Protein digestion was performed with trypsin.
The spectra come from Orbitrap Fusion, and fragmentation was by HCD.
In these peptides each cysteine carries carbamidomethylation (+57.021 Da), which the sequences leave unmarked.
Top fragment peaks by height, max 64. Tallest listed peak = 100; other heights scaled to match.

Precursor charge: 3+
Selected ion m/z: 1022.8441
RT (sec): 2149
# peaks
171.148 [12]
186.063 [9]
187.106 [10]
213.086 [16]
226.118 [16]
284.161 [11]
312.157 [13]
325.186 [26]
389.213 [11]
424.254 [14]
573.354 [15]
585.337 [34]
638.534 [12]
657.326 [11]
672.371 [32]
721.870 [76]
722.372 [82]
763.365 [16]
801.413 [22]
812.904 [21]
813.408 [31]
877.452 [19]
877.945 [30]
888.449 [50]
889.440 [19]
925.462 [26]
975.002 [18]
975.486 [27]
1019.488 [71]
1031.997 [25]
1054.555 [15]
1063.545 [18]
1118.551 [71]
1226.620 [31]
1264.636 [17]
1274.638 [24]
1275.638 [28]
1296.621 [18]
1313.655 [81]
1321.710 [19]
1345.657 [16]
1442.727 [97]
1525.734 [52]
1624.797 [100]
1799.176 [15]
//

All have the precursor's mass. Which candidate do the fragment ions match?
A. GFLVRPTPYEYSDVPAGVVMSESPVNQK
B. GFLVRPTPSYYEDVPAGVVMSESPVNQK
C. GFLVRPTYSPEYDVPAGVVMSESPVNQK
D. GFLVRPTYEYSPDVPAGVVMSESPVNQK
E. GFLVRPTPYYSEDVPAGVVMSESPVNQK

D

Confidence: almost certain
Marked peaks: 213.086 PD internal | 226.118 PAG internal | 284.161 SPV internal | 312.157 PDV internal | 325.186 VPAG internal | 389.213 y3 | 424.254 PAGVV internal | 573.354 b5 | 585.337 y5 | 657.326 b11^2 | 672.371 y6 | 721.870 y14^2 | 722.372 y14^2 isotope | 763.365 b13^2 | 801.413 y7 | 812.904 b14^2 | 813.408 b14^2 isotope | 877.452 y17^2 | 888.449 y8 | 925.462 b17^2 | 975.002 b18^2 | 1019.488 y9 | 1063.545 b9 | 1118.551 y10 | 1226.620 b10 | 1274.638 y12 | 1275.638 y12 isotope | 1296.621 b11-NH3 | 1313.655 b11 | 1345.657 y13 | 1442.727 y14 | 1525.734 b13 | 1624.797 b14